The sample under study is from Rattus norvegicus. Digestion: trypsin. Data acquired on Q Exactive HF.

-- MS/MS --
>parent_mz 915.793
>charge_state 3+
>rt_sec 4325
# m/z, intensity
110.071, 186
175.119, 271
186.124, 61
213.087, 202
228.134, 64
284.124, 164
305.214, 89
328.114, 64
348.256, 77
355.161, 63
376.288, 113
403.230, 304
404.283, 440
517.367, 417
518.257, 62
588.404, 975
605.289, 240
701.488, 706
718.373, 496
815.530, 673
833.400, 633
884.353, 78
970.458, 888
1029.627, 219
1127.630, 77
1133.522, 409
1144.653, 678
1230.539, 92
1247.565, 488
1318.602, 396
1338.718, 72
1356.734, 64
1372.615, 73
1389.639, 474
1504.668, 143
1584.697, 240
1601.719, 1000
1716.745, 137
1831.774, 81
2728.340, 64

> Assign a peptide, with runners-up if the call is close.
[TMTpro]-VIAINVDDPDAANYHDISDVER (99%)

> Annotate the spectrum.
175.119 -> y1; 403.230 -> y3; 518.257 -> y4; 605.289 -> y5; 718.373 -> y6; 833.400 -> y7; 970.458 -> y8; 1133.522 -> y9; 1247.565 -> y10; 1318.602 -> y11; 1389.639 -> y12; 1504.668 -> y13; 1601.719 -> y14; 1716.745 -> y15; 1831.774 -> y16; 404.283 -> b1; 517.367 -> b2; 588.404 -> b3; 701.488 -> b4; 815.530 -> b5; 1029.627 -> b7; 1144.653 -> b8; 1356.734 -> b10; 1230.539 -> y10-NH3; 1372.615 -> y12-NH3; 1584.697 -> y14-NH3; 1127.630 -> b8-NH3; 1338.718 -> b10-H2O; 376.288 -> a1; 213.087 -> int. DP; 228.134 -> int. IN; 284.124 -> int. PDA; 328.114 -> int. DDP; 355.161 -> int. PDAA; 110.071 -> imm H; 305.214 -> intact tag

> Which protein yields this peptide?
inorganic diphosphatase (Ppa1, Q499R7), residues 198 to 219.

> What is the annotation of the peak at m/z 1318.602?
The ion at m/z 1318.602 is y11, corresponding to the last 11 residues (ANYHDISDVER), charge 1+.

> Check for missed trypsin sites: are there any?
It has none.

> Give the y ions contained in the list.
y1, y3, y4, y5, y6, y7, y8, y9, y10, y11, y12, y13, y14, y15 and y16.